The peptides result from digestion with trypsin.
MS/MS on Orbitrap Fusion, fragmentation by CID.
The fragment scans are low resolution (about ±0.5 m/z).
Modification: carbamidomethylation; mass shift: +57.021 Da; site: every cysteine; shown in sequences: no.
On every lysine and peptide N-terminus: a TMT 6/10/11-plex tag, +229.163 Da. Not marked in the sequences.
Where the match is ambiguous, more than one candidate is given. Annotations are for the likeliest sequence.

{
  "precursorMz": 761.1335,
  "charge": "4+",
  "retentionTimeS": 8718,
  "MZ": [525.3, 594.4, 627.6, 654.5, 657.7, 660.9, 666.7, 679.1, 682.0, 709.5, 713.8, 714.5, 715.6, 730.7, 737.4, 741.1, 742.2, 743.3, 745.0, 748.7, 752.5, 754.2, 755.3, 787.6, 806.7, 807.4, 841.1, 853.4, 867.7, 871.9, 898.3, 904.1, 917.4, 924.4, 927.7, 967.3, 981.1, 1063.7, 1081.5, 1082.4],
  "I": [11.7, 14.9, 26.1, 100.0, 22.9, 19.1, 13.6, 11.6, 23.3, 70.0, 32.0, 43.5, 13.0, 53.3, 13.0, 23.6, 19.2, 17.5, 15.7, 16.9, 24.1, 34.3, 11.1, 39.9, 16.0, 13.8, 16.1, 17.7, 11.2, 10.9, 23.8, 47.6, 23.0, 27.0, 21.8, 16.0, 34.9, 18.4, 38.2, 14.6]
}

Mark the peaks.
b9 2+ (787.6) | y9 (1081.5) | b12 2+ (981.1) | y6 (754.2) | b8 2+ (713.8) | b11 2+ (924.4) | b7 2+ (657.7) | y7 (853.4) | y8 (967.3) | y5 (594.4) | y9 isotope (1082.4) | b10 2+ (867.7) | y6 isotope (755.3)

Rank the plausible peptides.
KFSTM(ox)PFLFCNINNVCNFASR
Confidence in the match: 0.99

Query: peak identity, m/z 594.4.
The signal at m/z 594.4 is annotated y5: the last 5 residues (NFASR), charge 1+.